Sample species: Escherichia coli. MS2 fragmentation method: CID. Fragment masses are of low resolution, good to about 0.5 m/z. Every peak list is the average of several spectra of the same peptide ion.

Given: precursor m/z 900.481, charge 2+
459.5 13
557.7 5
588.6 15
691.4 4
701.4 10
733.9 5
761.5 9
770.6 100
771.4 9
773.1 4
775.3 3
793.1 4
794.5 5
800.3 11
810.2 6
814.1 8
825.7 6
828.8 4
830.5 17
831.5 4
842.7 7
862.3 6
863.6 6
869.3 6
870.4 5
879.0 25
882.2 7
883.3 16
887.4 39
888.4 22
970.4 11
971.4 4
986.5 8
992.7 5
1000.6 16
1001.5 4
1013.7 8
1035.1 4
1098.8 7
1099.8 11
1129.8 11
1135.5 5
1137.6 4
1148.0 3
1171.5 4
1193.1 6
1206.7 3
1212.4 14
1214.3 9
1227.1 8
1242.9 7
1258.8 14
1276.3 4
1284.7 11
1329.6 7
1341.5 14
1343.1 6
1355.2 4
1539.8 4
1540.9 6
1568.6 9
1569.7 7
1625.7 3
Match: FIPLAEEIGEIENIGR, probability 0.99
Modifications: none
Formula: C81H130N20O26
Calculated monoisotopic mass: 1798.9465 Da
Matched intensity: 56%
Bond coverage: 11 of 15
Protein match: Oxygen sensor protein DosP (dosP, P76129)
Order not shown by the fragments: F1-I2, P3-L4, N13-G15
Fragment matches:
459.5 → y4+
588.6 → y5+
701.4 → y6+
761.5 → y14-H2O++
770.6 → y14++
800.3 → b7+
830.5 → y7+
831.5 → y7+ isotope
887.4 → y8+
888.4 → y8+ isotope
970.4 → b9+
971.4 → b9+ isotope
1000.6 → y9+
1001.5 → y9+ isotope
1099.8 → b10+
1129.8 → y10+
1258.8 → y11+
1329.6 → y12+
1341.5 → b12+
1539.8 → y14+
1540.9 → a14+
1625.7 → b15+